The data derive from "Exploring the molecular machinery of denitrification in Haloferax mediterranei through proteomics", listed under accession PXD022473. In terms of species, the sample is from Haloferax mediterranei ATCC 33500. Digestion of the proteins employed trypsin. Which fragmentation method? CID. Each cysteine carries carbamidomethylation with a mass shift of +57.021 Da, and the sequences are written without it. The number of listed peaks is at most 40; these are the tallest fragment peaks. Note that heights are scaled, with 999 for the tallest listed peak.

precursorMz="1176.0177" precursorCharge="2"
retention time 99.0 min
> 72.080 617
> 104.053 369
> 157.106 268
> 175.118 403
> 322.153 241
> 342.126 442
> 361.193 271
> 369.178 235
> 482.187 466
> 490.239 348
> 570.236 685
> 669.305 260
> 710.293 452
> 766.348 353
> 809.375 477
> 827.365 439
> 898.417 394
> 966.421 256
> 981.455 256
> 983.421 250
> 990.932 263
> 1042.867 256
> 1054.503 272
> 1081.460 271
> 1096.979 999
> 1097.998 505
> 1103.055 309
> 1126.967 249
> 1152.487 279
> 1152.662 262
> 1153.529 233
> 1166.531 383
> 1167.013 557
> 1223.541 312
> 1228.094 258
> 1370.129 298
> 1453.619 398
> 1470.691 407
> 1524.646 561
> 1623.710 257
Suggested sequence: GTPEDIDVATEAADEAFEEWR
Est. probability: 0.99
Mods: none; Chemical formula: C101H147N25O40; Calculated mass: 2350.0237 Da; Share of listed intensity explained: 66%; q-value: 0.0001; Neutral mass: 2350.021 Da
Identified fragments:
* 72.080 = immonium V
* 175.118 = y1
* 342.126 = internal PED
* 361.193 = y2
* 482.187 = b5-H2O
* 490.239 = y3
* 570.236 = internal PEDID
* 669.305 = internal PEDIDV
* 710.293 = b7-H2O
* 766.348 = y5
* 809.375 = b8-H2O
* 827.365 = b8
* 898.417 = b9
* 966.421 = y7
* 981.455 = b10-H2O
* 1081.460 = y8
* 1096.979 = y19^2
* 1152.487 = y9
* 1167.013 = precursor-H2O^2
* 1223.541 = y10
* 1453.619 = y12
* 1524.646 = y13
* 1623.710 = y14